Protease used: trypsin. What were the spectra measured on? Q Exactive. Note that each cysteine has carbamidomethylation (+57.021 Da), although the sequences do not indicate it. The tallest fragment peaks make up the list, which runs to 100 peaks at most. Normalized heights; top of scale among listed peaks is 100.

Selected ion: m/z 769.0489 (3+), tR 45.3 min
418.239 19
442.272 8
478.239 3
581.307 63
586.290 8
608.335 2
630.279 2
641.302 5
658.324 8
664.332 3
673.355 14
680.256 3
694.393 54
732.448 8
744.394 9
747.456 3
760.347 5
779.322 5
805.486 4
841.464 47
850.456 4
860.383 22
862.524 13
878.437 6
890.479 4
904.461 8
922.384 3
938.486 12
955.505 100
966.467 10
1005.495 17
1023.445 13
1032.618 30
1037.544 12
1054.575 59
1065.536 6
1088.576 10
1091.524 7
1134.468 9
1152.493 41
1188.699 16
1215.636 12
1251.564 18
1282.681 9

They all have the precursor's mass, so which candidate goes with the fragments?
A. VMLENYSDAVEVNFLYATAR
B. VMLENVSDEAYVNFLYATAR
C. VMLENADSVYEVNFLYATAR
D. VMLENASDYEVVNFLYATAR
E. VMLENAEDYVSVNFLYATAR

Candidate D: VMLENASDYEVVNFLYATAR.

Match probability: 99%
Labelled peaks: 418.239 = y4 | 581.307 = y5 | 694.393 = y6 | 841.464 = y7 | 955.505 = y8 | 1054.575 = y9 | 1282.681 = y11 | 658.324 = b6 | 860.383 = b8 | 1023.445 = b9 | 1152.493 = b10 | 1251.564 = b11 | 938.486 = y8-NH3 | 1037.544 = y9-NH3 | 641.302 = b6-NH3 | 1134.468 = b10-H2O